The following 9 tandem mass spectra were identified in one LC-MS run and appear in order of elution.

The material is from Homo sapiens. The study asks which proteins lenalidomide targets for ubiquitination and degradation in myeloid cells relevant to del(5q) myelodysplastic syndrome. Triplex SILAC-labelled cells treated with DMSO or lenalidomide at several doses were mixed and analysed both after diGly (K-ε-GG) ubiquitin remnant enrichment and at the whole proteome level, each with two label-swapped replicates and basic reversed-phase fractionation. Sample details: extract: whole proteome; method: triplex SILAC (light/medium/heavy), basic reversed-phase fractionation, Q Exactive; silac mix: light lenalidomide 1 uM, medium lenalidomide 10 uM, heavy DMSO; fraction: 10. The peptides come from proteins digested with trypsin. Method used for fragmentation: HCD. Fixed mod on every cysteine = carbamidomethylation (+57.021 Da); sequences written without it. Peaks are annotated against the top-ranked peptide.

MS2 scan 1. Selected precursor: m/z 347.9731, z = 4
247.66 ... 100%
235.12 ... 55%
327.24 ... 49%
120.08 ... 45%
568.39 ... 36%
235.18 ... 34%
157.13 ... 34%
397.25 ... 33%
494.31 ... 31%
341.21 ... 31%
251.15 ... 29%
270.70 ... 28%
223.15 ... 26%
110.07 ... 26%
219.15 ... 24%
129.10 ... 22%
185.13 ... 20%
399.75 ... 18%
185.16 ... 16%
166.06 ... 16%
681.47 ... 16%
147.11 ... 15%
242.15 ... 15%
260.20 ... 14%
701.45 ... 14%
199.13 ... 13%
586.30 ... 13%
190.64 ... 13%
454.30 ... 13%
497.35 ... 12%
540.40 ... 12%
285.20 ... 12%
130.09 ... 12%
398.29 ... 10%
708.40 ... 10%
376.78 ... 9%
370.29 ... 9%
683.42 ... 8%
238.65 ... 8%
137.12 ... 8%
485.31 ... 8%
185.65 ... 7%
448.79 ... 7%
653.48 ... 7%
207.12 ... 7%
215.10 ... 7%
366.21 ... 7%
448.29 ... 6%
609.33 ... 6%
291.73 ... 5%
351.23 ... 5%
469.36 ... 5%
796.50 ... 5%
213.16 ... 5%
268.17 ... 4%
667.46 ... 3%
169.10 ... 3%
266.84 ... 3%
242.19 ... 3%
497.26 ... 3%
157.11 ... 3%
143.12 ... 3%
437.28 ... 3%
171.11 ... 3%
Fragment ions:
ion	m/z
y1	147.11
y2	260.20
y3	397.25
y3(2+)	199.13
y4	494.31
y4(2+)	247.66
y5	609.33
y6	708.40
b2	285.20
b4	497.35
b5	568.39
b6	681.47
b8(2+)	448.29
y1-18	129.10
y1-17	130.09
y2-18	242.19
b2-17	268.17
b3-18(2+)	190.64
a3	370.29
a5	540.40
a6	653.48
immonium H	110.07
Ranked matches:
1. RKLVAIVDPHIK: 99%

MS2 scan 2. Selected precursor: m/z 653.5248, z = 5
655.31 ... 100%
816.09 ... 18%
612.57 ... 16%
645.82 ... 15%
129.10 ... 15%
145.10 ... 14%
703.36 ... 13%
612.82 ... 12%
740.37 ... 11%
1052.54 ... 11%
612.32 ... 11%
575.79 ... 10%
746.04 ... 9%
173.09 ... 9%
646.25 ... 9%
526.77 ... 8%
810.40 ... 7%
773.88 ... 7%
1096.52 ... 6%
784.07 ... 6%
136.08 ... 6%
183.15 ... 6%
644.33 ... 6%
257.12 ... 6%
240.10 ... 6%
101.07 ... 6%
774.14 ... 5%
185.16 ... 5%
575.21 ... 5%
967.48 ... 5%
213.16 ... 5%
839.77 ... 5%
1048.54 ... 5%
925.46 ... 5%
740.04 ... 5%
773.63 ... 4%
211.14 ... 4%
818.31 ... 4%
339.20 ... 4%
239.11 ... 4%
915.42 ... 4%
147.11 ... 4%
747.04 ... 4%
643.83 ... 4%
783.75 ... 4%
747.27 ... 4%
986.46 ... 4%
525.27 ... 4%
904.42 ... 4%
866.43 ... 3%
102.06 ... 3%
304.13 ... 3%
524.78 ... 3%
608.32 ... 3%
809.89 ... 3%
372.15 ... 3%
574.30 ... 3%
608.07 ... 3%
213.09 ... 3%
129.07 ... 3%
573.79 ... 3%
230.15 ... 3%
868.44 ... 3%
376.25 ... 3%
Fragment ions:
ion	m/z
y1	147.11
y3	376.25
y19(3+)	703.36
y20(3+)	746.04
y21(3+)	783.75
y22(3+)	816.09
y23(3+)	839.77
b2	173.09
y1-18	129.10
y14-17(2+)	809.89
a2	145.10
immonium Q	101.07
immonium E	102.06
Ranked matches:
1. TAPSCTEAPLQGSVTKEESEKEQTAVETKK: 90%

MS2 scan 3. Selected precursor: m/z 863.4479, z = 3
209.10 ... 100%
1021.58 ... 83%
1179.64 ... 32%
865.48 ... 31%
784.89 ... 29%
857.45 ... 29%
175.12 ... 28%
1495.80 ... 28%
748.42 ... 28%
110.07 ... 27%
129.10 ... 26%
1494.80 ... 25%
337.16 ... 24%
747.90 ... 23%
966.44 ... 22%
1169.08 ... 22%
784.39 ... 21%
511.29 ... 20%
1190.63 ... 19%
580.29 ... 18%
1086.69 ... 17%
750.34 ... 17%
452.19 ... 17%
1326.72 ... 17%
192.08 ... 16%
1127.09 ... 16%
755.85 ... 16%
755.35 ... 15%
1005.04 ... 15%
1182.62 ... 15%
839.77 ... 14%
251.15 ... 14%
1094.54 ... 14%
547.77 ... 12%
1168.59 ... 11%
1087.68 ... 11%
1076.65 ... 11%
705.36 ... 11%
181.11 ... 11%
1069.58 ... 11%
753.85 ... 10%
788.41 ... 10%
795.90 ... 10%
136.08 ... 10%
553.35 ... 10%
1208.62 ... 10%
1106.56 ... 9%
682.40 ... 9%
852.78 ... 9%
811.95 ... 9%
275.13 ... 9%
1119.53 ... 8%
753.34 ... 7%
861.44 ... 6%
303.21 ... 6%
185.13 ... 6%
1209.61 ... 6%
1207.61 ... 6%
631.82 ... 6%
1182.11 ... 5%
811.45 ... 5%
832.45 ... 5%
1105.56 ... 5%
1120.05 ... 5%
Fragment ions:
ion	m/z
y1	175.12
y2	303.21
y4	553.35
y5	682.40
y6	811.45
y8	1021.58
y8(2+)	511.29
y10	1179.64
y11	1326.72
y13	1494.80
y13(2+)	747.90
y14(2+)	811.95
y17(2+)	1005.04
y20(2+)	1190.63
y21(3+)	839.77
b2	209.10
b3	337.16
b4	452.19
b5	580.29
b8	966.44
b9	1094.54
b9(2+)	547.77
b11(2+)	631.82
b12(2+)	705.36
b14(2+)	784.39
b21(2+)	1207.61
y20-17(2+)	1182.11
a2	181.11
prec-18(3+)	857.45
internal HL	251.15
immonium H	110.07
b14(2+) M+1	784.89
y20-17(2+) M+1	1182.62
y13 M+1	1495.80
Ranked matches:
1. AHQDKWAEKPAFGTPLEEHLKR: 99%

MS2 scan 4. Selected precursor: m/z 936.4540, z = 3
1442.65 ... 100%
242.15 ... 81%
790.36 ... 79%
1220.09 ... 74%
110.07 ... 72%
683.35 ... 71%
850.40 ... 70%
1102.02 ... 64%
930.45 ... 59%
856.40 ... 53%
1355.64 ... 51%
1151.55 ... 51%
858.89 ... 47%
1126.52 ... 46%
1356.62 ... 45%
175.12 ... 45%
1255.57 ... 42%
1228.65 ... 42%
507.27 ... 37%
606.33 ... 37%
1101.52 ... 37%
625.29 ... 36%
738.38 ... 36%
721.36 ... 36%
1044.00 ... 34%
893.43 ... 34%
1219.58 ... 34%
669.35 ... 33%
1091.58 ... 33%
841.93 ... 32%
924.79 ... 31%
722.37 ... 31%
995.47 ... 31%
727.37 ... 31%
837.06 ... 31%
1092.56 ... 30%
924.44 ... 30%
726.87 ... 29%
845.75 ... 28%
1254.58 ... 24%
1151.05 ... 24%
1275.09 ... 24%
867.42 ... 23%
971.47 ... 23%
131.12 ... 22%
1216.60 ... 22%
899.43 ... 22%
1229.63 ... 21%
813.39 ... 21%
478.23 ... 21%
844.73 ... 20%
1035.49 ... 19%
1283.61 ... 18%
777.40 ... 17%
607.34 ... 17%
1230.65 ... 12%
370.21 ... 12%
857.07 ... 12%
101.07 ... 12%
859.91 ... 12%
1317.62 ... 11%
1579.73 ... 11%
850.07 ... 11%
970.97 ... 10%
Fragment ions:
ion	m/z
y1	175.12
y4	478.23
y5	625.29
y6	738.38
y7	867.42
y8	995.47
y9	1126.52
y10	1254.58
y11	1355.64
y12	1442.65
y13	1579.73
y13(2+)	790.36
y14(2+)	858.89
y17(2+)	1044.00
y18(2+)	1101.52
y19(2+)	1151.05
y20(2+)	1219.58
y21(2+)	1283.61
b2	242.15
b3	370.21
b4	507.27
b5	606.33
b6	721.36
b9	1091.58
b10	1228.65
b11(2+)	683.35
b12(2+)	726.87
b13(2+)	777.40
b16(2+)	970.97
b17(2+)	1035.49
y7-17	850.40
y21-17(2+)	1275.09
prec-18(3+)	930.45
immonium Q	101.07
immonium H	110.07
b12(2+) M+1	727.37
b16(2+) M+1	971.47
y18(2+) M+1	1102.02
y20(2+) M+1	1220.09
Ranked matches:
1. LQQHVDKLEHHSTQMQELFSSER: 99%

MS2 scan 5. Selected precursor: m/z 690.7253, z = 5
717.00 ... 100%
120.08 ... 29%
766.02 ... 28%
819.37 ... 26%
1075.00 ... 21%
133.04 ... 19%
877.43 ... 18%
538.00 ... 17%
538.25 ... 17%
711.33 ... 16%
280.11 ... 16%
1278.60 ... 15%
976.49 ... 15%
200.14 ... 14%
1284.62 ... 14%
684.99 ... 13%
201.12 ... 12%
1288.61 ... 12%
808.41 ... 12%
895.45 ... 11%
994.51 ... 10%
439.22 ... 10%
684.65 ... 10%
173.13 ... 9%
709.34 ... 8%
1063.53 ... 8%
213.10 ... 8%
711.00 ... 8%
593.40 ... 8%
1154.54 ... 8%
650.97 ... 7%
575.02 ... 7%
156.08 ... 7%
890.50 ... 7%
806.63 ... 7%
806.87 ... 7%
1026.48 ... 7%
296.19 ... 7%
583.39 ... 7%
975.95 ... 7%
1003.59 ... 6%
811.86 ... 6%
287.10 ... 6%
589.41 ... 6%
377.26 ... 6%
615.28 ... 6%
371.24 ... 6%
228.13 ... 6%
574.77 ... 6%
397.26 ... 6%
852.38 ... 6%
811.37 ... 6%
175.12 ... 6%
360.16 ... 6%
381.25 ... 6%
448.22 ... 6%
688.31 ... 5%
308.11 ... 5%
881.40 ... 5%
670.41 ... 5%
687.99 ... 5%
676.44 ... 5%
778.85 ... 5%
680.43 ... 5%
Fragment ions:
ion	m/z
y1	175.12
y13(2+)	811.37
y16(2+)	975.95
y16(3+)	650.97
y17(2+)	1026.48
y17(3+)	684.65
y18(2+)	1075.00
y18(3+)	717.00
y19(3+)	766.02
y20(3+)	819.37
y21(3+)	852.38
y22(3+)	881.40
b2	228.13
b6	709.34
b7	808.41
b8	895.45
b8(2+)	448.22
b9	994.51
b10	1154.54
b8-18	877.43
b8-18(2+)	439.22
b9-18	976.49
b22-18(2+)	1278.60
a2	200.14
internal CF-28	280.11
internal CF	308.11
immonium F	120.08
immonium C(cam)	133.04
y17(3+) M+1	684.99
y13(2+) M+1	811.86
Ranked matches:
1. NILHACVSVCFPTSNKETKEEEEAERSER: 90%

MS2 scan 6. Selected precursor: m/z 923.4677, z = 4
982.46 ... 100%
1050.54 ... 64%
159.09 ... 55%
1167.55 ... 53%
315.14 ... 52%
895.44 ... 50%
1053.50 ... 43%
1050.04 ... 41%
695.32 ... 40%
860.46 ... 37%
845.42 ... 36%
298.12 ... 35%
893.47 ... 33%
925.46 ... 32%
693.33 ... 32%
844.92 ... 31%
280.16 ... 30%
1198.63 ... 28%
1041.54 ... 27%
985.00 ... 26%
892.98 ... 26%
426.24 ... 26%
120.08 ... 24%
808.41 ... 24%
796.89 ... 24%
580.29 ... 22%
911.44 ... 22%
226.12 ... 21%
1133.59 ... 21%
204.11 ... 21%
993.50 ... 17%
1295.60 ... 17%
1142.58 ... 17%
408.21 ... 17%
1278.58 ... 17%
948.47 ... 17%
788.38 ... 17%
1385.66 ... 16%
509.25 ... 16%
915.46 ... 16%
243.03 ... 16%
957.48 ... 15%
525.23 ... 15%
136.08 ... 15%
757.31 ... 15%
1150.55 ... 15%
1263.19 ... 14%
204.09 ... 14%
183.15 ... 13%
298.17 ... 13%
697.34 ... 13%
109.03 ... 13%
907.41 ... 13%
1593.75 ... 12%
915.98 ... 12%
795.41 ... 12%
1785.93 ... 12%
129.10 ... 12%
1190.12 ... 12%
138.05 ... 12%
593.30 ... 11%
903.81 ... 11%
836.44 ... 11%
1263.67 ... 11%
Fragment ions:
ion	m/z
y4	408.21
y5	509.25
y6	580.29
y7	695.32
y8	808.41
y9	895.44
y10	982.46
y11	1053.50
y12	1167.55
y13	1295.60
y16(2+)	796.89
b2	315.14
b14(2+)	844.92
b17(2+)	993.50
b18(2+)	1050.04
b21(2+)	1198.63
b24(3+)	903.81
y1-18	129.10
y13-17	1278.58
y16-17(2+)	788.38
b2-17	298.12
b17-17(2+)	985.00
b21-17(2+)	1190.12
internal QP	226.12
internal PLS-18	280.16
internal PLS	298.17
internal QPLS	426.24
immonium W	159.09
b14(2+) M+1	845.42
b18(2+) M+1	1050.54
Ranked matches:
1. WQPDDKKLPEPEPQPLSLPSLQNASSLDATSSSK: 90%

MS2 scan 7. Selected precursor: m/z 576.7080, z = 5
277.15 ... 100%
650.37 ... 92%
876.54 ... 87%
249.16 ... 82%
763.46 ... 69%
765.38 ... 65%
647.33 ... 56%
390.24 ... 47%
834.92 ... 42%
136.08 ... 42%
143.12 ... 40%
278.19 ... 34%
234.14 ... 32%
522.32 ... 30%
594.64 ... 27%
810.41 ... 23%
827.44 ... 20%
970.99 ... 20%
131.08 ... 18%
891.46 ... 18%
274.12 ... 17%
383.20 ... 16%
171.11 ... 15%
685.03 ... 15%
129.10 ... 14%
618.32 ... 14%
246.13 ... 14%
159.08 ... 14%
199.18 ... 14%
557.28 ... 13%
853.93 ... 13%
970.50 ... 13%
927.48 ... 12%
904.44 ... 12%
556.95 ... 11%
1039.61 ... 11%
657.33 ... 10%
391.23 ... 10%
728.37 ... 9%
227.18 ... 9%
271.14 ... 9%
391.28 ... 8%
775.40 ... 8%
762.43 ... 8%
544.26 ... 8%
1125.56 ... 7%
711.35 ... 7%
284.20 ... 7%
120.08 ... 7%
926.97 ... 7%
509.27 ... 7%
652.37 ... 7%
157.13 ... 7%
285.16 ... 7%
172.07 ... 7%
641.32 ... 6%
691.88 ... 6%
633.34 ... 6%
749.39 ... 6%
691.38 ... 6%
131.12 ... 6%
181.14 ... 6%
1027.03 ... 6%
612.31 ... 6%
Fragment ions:
ion	m/z
y2	234.14
y6	765.38
y6(2+)	383.20
y10	1125.56
y12(2+)	691.38
y15(2+)	834.92
y15(3+)	556.95
y16(2+)	891.46
y16(3+)	594.64
y17(2+)	926.97
y17(3+)	618.32
y18(2+)	970.50
y18(3+)	647.33
y19(2+)	1027.03
y19(3+)	685.03
b2	171.11
b3	284.20
b7	728.37
b8	827.44
y1-18	129.10
b7-17	711.35
b8-17	810.41
a2	143.12
internal GNV	271.14
internal LGN	285.16
immonium F	120.08
immonium Y	136.08
y15(3+) M+1	557.28
y12(2+) M+1	691.88
y17(2+) M+1	927.48
y18(2+) M+1	970.99
Ranked matches:
1. GLLCLGNVISALGDDKKGGFVPYRDSK: 90%

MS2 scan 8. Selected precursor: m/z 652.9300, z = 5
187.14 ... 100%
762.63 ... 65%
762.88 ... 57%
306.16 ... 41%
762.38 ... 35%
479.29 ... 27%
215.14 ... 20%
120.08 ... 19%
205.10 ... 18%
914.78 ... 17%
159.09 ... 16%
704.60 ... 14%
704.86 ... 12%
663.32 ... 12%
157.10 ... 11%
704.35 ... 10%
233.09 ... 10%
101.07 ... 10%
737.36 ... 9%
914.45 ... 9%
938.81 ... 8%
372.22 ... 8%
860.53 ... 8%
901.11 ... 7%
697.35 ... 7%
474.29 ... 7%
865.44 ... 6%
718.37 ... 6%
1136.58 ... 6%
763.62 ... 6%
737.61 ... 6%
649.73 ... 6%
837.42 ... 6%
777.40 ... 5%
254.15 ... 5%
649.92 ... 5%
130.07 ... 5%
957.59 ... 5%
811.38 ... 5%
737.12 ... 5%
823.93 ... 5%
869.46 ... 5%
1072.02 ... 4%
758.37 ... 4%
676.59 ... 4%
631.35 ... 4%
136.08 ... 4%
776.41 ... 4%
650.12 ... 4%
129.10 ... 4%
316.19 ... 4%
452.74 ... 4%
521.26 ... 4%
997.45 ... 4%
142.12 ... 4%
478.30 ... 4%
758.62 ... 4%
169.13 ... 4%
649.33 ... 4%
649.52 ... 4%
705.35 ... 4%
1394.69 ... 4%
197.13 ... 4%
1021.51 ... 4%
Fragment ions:
ion	m/z
y2	306.16
y5	663.32
y6	776.41
y7(2+)	452.74
y22(3+)	901.11
y23(3+)	938.81
b2	215.14
b3	316.19
b2-18	197.13
a2	187.14
prec-18(5+)	649.33
prec-17(5+)	649.52
immonium Q	101.07
prec-17(5+) M+1	649.73
Ranked matches:
1. TITMLDEQKEQLNRIEEGLDQINKDMR: 90%

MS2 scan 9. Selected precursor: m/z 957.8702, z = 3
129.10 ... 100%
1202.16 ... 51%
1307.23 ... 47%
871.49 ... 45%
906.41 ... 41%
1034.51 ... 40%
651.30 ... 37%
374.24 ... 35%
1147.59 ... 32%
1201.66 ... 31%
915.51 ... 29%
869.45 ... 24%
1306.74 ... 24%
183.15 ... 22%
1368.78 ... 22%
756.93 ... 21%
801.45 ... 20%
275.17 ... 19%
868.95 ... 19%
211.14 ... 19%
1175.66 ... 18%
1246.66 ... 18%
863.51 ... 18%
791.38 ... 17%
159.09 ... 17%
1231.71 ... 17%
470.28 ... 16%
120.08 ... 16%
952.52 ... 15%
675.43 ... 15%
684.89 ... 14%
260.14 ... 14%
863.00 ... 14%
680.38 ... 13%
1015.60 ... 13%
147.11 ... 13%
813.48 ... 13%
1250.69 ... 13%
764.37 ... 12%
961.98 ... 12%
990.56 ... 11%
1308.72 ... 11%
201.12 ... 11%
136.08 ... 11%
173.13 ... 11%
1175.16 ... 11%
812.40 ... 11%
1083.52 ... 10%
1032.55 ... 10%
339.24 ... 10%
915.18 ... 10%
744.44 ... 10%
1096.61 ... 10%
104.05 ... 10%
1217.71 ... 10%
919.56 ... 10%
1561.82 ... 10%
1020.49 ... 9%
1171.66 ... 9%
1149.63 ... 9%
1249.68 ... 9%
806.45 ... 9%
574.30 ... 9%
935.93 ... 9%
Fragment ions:
ion	m/z
y1	147.11
y3	275.17
y4	374.24
y8	791.38
y9	906.41
y10	1034.51
y11	1147.59
y11(2+)	574.30
y12	1246.66
y13(2+)	680.38
y15	1561.82
y19(2+)	1032.55
y22(2+)	1201.66
y24(2+)	1306.74
y24(3+)	871.49
b2	260.14
b4	470.28
b13(2+)	756.93
b14(2+)	813.48
b15(2+)	863.00
b22(2+)	1249.68
y1-18	129.10
y2-17	201.12
internal PLK	339.24
immonium M	104.05
immonium F	120.08
b15(2+) M+1	863.51
y22(2+) M+1	1202.16
Ranked matches:
1. KMPLPLKLFEISDIVIKDSNTDVGAK: 99%